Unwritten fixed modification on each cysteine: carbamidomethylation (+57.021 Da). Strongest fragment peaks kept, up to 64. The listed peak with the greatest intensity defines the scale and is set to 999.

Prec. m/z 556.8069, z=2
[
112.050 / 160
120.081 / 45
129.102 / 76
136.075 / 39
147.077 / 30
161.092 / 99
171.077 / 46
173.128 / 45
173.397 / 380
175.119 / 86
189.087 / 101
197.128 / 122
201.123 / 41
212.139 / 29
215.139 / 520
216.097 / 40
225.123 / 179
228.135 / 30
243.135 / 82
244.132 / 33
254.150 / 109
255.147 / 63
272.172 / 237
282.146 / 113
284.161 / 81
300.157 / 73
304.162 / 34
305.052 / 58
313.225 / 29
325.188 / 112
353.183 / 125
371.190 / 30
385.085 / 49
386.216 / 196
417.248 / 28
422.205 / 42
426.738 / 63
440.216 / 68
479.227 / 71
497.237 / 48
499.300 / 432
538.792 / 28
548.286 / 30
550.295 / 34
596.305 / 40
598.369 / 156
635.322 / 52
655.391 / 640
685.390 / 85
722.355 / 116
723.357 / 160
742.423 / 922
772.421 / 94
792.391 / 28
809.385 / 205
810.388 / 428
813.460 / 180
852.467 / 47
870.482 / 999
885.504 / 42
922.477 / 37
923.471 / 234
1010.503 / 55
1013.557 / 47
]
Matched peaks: 175.119: y1 +R, 272.172: y2 +P, 386.216: y3 +N, 499.300: y4 +L, 598.369: y5 +V, 655.391: y6 +G, 742.423: y7 +S, 813.460: y8 +A, 870.482: y9 +G, 243.135: b2 +EL, 300.157: b3 +G, 371.190: b4 +A, 255.147: y2-NH3, 852.467: y9-H2O, 426.738: y9-H2O²⁺, 225.123: b2-H2O, 282.146: b3-H2O, 353.183: b4-H2O, 440.216: b5-H2O, 497.237: b6-H2O, 596.305: b7-H2O, 215.139: a2, 216.097: GAS internal, 228.135: LN internal, 244.132: SGV internal, 325.188: LNP internal
First choice: ELGASGVLNPR, probability 0.99
Modifications: none | Formula: C47H81N15O16 | Monoisotopic mass: 1111.5986 Da | Intensity explained: 62% | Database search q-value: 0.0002 | Protein: Uncharacterized protein (FEAC_19770, A0A0D8FVH6) | Residues: 21-31 | Taxon: Ferrimicrobium acidiphilum | Neutral mass: 1111.599 Da | Cleavage: one end was not made by the enzyme

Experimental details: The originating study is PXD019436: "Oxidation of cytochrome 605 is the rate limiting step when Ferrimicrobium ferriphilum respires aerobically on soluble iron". The material is from Ferrimicrobium acidiphilum DSM 19497. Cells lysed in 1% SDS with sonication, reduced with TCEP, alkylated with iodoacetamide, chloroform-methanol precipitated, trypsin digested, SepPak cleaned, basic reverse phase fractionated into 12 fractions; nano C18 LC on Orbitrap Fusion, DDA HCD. Conditions of this sample: run type: fraction series; strain: DSM 19497; material: cells; fraction: basic reverse phase fraction 07. Proteins were subjected to digestion with trypsin. Instrument: Orbitrap Fusion; fragmentation: HCD.